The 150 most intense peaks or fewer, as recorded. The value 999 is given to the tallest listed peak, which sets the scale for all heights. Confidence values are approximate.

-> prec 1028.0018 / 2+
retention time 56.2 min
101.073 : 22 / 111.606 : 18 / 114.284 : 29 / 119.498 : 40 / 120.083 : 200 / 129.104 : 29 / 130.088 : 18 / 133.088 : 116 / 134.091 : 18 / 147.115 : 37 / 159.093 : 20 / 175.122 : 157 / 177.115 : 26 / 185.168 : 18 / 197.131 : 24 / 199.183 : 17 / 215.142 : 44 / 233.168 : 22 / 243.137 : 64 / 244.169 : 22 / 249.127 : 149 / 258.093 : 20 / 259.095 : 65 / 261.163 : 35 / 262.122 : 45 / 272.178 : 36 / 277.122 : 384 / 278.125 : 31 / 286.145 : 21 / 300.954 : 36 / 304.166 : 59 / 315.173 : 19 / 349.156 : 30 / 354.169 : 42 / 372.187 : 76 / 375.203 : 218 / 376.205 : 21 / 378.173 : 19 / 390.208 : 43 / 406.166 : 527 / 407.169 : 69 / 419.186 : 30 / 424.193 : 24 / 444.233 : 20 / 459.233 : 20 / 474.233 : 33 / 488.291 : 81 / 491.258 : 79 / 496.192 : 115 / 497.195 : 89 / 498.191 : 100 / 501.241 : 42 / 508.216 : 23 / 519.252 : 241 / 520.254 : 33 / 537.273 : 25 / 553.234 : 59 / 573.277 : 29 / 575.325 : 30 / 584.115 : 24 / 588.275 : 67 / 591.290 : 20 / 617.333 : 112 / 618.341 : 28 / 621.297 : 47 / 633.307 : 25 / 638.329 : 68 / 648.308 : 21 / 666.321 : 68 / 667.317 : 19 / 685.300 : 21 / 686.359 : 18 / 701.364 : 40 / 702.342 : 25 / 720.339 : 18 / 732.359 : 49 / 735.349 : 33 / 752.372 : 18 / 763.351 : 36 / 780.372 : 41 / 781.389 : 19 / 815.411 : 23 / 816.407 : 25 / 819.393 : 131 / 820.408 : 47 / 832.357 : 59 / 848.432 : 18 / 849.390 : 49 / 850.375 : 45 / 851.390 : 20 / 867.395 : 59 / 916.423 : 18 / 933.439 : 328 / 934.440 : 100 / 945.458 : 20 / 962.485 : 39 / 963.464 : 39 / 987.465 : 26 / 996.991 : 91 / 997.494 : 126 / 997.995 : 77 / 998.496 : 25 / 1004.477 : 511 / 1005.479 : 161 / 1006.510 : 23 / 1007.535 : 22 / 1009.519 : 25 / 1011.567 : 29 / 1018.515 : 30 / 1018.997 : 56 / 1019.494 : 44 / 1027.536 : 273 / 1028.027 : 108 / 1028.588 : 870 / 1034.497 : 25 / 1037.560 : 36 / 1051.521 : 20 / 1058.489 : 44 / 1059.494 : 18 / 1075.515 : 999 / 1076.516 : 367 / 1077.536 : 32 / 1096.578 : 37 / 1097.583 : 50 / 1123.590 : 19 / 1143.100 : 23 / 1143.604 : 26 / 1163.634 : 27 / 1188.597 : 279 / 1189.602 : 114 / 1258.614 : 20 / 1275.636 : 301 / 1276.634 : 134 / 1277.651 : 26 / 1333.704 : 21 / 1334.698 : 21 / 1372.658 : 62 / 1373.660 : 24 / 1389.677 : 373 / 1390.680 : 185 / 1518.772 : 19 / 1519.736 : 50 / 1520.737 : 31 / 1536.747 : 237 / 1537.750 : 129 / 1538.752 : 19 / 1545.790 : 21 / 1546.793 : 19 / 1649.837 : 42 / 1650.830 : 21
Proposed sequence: FEELFNSIAANSDEIAER (99%)
Elemental formula: C89H135N23O33
Error: +14.5 ppm
Share of listed intensity explained: 66%
Bonds covered: 16 of 17
What each peak is: [(175.122, "y1 +R"), (304.166, "y2 +E"), (375.203, "y3 +A"), (488.291, "y4 +I"), (617.333, "y5 +E"), (732.359, "y6 +D"), (819.393, "y7 +S"), (933.439, "y8 +N"), (1004.477, "y9 +A"), (1075.515, "y10 +A"), (1188.597, "y11 +I"), (1275.636, "y12 +S"), (1389.677, "y13 +N"), (1536.747, "y14 +F"), (1649.837, "y15 +L"), (277.122, "b2 +FE"), (406.166, "b3 +E"), (519.252, "b4 +L"), (666.321, "b5 +F"), (780.372, "b6 +N"), (867.395, "b7 +S"), (1051.521, "b9 +IA"), (1058.489, "y10-NH3"), (1258.614, "y12-NH3"), (1372.658, "y13-NH3"), (945.458, "y17-H2O++"), (501.241, "b4-H2O"), (648.308, "b5-H2O"), (849.390, "b7-H2O"), (850.375, "b7-NH3"), (963.464, "b8-NH3"), (1034.497, "b9-NH3"), (249.127, "a2"), (378.173, "a3"), (491.258, "a4"), (638.329, "a5"), (752.372, "a6"), (1018.997, "parent-H2O++"), (215.142, "internal EL-CO"), (233.168, "internal LF-CO"), (243.137, "internal EL"), (259.095, "internal EE"), (261.163, "internal LF"), (262.122, "internal FN"), (315.173, "internal NSI"), (349.156, "internal FNS"), (390.208, "internal ELF"), (120.083, "immonium F"), (278.125, "b2 isotope"), (376.205, "y3 isotope"), (407.169, "b3 isotope"), (520.254, "b4 isotope"), (618.341, "y5 isotope"), (934.440, "y8 isotope"), (1005.479, "y9 isotope"), (1019.494, "parent-H2O++ isotope"), (1059.494, "y10-NH3 isotope"), (1076.516, "y10 isotope"), (1189.602, "y11 isotope"), (1276.634, "y12 isotope"), (1373.660, "y13-NH3 isotope"), (1390.680, "y13 isotope"), (1537.750, "y14 isotope"), (1538.752, "y14 2nd isotope"), (1650.830, "y15 isotope")]

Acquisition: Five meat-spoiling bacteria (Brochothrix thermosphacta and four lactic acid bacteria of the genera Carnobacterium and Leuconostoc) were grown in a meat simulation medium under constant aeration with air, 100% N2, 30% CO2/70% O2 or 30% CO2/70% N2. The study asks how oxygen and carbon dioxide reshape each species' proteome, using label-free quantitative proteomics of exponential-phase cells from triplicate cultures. Sample details: material: bacterial cells; medium: meat simulation medium; time: exponential growth phase. The peptides result from digestion with trypsin. MS2 spectra: HCD, acquired on Q Exactive HF-X.